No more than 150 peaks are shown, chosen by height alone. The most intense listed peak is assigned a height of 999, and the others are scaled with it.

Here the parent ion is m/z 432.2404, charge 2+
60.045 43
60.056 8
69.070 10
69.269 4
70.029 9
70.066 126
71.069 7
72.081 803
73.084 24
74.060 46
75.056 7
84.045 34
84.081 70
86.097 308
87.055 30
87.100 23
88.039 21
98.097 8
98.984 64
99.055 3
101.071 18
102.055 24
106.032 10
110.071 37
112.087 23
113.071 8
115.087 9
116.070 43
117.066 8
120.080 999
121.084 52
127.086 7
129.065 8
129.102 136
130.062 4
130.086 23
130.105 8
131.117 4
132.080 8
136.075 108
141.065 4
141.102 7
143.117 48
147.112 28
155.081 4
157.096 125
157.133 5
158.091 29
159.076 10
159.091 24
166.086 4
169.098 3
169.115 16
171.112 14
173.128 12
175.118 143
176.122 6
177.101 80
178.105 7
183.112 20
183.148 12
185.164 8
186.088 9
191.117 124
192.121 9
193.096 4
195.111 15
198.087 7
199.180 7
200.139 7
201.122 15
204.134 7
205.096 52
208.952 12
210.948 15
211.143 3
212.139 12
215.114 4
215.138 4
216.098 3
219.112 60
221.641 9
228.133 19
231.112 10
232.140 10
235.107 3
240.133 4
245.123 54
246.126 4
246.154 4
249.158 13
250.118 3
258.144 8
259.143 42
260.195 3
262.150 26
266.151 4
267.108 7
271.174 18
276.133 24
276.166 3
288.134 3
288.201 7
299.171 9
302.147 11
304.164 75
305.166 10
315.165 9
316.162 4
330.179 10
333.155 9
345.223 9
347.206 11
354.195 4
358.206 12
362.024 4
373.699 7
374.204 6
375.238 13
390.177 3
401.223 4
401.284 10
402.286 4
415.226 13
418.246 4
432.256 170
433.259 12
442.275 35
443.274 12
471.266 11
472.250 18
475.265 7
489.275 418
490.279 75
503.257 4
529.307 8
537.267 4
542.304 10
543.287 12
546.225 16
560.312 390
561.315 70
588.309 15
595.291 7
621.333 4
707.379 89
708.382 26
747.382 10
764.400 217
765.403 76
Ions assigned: 175.118 y1 +R, 262.150 y2 +S, 489.275 y5 +GGL, 560.312 y6 +A, 707.379 y7 +F, 354.195 y7^2, 764.400 y8 +G, 157.096 b2 +VG, 304.164 b3 +F, 158.091 y1-NH3, 245.123 y2-NH3, 358.206 y3-NH3, 415.226 y4-NH3, 471.266 y5-H2O, 472.250 y5-NH3, 542.304 y6-H2O, 543.287 y6-NH3, 373.699 y8-H2O^2, 129.102 a2, 276.166 a3, 101.071 internal AG-CO, 129.065 internal AG, 143.117 internal GL-CO, 171.112 internal GL, 173.128 internal LS-CO, 177.101 internal GF-CO, 183.112 internal LS-H2O, 186.088 internal AGG, 191.117 internal FA-CO, 201.122 internal LS, 205.096 internal GF, 219.112 internal FA, 228.133 internal GGL, 240.133 internal GLS-H2O, 258.144 internal GLS, 276.133 internal GFA, 299.171 internal AGGL, 315.165 internal GGLS, 333.155 internal GFAG, 60.045 immonium S, 72.081 immonium V, 86.097 immonium L/I, 112.087 immonium R-NH3, 120.080 immonium F, 73.084 immonium V isotope, 87.100 immonium L/I isotope, 121.084 immonium F isotope, 130.105 a2 isotope, 176.122 y1 isotope, 178.105 internal GF-CO isotope, 192.121 internal FA-CO isotope, 246.126 y2-NH3 isotope, 305.166 b3 isotope, 374.204 y8-H2O^2 isotope, 490.279 y5 isotope, 561.315 y6 isotope, 708.382 y7 isotope, 765.403 y8 isotope
Rank 1: VGFAGGLSR - confident
PTMs: none
Elemental formula: C38H62N12O11
Monoisotopic mass: 862.4661 Da
Error: +0.2 ppm
Intensity explained: 77%
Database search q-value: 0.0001
Protein's organism: Phaeodactylum tricornutum
Neutral mass: 862.466 Da
Residues the ladder does not order: G5-L7

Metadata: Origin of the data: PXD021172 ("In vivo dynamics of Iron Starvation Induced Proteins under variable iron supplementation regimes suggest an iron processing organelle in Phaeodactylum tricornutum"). Material from Phaeodactylum tricornutum was analysed. Sample conditions: material: cells. Protein digestion was performed with trypsin. Instrument for these spectra: Q Exactive Plus.